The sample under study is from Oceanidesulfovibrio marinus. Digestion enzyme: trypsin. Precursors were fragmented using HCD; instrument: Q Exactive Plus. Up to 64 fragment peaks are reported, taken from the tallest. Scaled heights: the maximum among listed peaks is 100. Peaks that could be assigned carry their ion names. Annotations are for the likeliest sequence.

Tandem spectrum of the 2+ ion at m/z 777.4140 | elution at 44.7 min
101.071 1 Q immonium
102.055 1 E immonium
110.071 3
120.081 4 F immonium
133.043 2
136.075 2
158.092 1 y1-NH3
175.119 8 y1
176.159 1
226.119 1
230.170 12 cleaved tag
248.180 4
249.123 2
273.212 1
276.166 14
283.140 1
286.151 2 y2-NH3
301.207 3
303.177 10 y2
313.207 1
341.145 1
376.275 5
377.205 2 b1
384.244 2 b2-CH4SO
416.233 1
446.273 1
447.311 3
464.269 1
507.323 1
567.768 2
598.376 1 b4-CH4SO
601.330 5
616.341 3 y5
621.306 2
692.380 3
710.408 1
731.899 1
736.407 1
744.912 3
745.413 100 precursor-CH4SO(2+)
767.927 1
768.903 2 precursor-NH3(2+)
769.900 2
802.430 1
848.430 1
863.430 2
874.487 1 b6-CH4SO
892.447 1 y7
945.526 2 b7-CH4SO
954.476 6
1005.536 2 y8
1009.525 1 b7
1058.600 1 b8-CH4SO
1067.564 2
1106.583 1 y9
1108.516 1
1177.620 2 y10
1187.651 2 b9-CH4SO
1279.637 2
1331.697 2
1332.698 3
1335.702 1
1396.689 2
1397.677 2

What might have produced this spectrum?
[+229.1629]-M[+15.9949]ATLFEALEQR (0.99)

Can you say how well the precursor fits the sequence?
The calculated m/z is 777.4134, so the error is +0.8 ppm.

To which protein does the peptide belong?
Uncharacterized protein (E8L03_05565, A0ABX6NFP7), residues 109 to 119 (not unique: other genes encoding it, 1).